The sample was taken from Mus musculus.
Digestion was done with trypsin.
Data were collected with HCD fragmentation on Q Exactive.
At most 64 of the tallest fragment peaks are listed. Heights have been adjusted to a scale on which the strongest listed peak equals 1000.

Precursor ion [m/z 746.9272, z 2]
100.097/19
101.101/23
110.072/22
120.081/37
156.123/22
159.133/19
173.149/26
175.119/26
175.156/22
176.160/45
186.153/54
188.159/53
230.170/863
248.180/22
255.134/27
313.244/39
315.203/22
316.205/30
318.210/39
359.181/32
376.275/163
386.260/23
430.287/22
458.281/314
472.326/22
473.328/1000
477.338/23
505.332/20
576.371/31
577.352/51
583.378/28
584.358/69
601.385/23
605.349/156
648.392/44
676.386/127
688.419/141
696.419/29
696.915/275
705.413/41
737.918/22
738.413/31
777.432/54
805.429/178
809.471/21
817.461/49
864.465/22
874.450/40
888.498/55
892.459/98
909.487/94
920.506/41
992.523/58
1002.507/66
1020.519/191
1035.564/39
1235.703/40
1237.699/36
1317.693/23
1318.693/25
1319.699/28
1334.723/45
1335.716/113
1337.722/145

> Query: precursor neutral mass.
Using (m/z − 1.00728) × 2, the mass is 1491.840 Da.

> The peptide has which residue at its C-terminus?
It is lysine (K).

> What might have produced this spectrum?
[TMT6plex]-K[Succinyl]FAESQPK[TMT6plex] (strong)

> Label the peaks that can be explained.
473.328	y2
230.170	cleaved tag
458.281	b1
1020.519	b6
805.429	b4
376.275	y1
605.349	b2
688.419	y4
676.386	b3
892.459	b5
584.358	y3-NH3
1002.507	b6-H2O
992.523	a6
888.498	y6
777.432	a4
577.352	a2
817.461	y5
648.392	a3
874.450	b5-H2O
1035.564	y7
120.081	imm F
738.413	prec-NH3 2+
583.378	y3-H2O
601.385	y3
430.287	a1
737.918	prec-H2O 2+
864.465	a5

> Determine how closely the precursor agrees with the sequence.
Referenced to the computed m/z of 746.9242, the error is +4.0 ppm.